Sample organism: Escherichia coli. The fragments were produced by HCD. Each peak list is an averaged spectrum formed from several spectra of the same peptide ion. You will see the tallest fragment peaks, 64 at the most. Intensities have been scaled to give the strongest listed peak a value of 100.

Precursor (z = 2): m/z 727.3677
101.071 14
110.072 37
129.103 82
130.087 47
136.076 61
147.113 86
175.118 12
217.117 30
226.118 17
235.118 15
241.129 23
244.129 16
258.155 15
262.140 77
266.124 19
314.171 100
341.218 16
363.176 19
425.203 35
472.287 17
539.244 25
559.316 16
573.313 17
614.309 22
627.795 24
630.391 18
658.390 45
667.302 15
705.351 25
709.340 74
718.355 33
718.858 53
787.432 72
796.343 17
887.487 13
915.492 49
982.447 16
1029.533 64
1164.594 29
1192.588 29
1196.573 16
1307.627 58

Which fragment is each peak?
imm(Q)	101.071
y1-H2O	129.103
y1-NH3	130.087
imm(Y)	136.076
y1	147.113
b2-NH3	241.129
y2-H2O	244.129
b2	258.155
y2	262.140
y3	425.203
b4	472.287
y4	539.244
b5	559.316
a6	630.391
b6	658.390
y5	667.302
prec-H2O^2+	718.355
prec-NH3^2+	718.858
b7	787.432
y6	796.343
a8	887.487
b8	915.492
y8	982.447
b9	1029.533
a10	1164.594
b10	1192.588
y10	1196.573
b11	1307.627

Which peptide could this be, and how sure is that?
TRTLSVEQNYDK
Chance of being right: 0.99

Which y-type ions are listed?
y1, y2, y3, y4, y5, y6, y8 and y10.

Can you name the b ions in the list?
b2, b4, b5, b6, b7, b8, b9, b10 and b11.

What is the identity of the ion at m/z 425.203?
m/z 425.203 = y3; the last 3 residues (YDK), charge 1+.